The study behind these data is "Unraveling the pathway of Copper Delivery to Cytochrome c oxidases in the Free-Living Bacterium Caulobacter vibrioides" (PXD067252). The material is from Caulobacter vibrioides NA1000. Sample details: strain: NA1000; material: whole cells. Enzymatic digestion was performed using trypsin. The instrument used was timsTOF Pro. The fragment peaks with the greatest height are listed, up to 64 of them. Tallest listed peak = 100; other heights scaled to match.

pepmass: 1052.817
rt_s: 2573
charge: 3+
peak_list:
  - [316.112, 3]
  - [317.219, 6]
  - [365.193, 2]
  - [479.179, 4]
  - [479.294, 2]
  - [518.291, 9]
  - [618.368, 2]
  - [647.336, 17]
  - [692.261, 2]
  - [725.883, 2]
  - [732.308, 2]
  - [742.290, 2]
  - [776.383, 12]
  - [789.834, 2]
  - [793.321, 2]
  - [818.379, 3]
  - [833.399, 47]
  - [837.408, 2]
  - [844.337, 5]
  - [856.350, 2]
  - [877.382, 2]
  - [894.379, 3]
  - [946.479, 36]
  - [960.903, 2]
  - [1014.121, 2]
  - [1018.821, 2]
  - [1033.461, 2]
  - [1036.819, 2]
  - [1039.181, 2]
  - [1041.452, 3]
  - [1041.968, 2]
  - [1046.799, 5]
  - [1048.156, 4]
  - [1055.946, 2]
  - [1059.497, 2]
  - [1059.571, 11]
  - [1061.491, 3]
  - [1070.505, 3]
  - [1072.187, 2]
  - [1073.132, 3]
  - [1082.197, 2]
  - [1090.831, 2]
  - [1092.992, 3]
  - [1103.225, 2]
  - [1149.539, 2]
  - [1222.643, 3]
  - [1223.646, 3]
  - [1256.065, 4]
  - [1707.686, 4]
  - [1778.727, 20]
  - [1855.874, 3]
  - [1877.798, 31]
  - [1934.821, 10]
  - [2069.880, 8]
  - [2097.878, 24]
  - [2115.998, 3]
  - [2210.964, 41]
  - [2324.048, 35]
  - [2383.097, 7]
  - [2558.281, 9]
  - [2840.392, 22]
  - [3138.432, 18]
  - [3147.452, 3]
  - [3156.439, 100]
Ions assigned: 317.219 is y3 +GLK | 518.291 is y5 +NS | 647.336 is y6 +E | 776.383 is y7 +E | 833.399 is y8 +G | 946.479 is y9 +I | 1059.571 is y10 +L | 1222.643 is y11 +Y | 2115.998 is y19 | 1041.452 is b10 | 732.308 is b13(2+) +MQY | 789.834 is b14(2+) +D | 1707.686 is b15 +E | 1778.727 is b16 +A | 1877.798 is b17 +V | 1934.821 is b18 +G | 2097.878 is b19 +Y | 2210.964 is b20 +L | 2324.048 is b21 +I | 2069.880 is a19 | 1046.799 is p-18(3+) | 3156.439 is p | 316.112 is internal DEA | 365.193 is internal GIHG | 479.179 is internal YDEA | 1223.646 is y11 isotope
Plausible peptides:
1) MGIHGNATC[Carbamidomethyl]VMQYDEAVGYLIGEENSGLK, 99%
Chemical formula: C134H210N36O46S3 | Cleavages seen: 14 of 28 | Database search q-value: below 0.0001 | Observed mass: 3155.429 Da